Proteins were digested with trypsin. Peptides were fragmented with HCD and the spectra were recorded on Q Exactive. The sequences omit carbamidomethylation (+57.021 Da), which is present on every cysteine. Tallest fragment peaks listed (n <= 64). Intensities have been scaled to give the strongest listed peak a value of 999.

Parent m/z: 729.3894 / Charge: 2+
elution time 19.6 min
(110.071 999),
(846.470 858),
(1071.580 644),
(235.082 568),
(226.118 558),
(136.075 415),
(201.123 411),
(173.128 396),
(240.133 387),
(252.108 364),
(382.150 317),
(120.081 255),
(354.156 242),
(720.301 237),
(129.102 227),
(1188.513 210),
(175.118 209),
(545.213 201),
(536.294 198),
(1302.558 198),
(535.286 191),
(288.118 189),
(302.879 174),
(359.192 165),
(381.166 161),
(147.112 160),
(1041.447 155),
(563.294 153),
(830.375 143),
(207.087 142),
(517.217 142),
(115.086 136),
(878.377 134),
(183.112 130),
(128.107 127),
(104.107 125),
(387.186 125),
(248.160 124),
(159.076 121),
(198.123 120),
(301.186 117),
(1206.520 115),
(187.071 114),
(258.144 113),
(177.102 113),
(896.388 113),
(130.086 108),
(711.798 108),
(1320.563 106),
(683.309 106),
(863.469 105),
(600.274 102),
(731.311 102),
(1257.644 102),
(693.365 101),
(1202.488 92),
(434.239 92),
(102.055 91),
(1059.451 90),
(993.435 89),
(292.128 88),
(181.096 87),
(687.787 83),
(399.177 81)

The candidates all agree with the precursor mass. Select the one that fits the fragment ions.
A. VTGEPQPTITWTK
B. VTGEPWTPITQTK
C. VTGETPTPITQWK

(A)
Matched ions (b and y): 11 for A, 8 for B and 7 for C.

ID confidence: strong
Explained peaks: imm(E) (102.055); y1-18 (129.102); y1-17 (130.086); y1 (147.112); a2 (173.128); b2-18 (183.112); b2 (201.123); b3-18 (240.133); y2 (248.160); b3 (258.144); internal TGE (288.118); a4 (359.192); b4 (387.186); y3 (434.239); y4 (535.286); y9(2+) (536.294); y7 (846.470); y9 (1071.580); y11 (1257.644)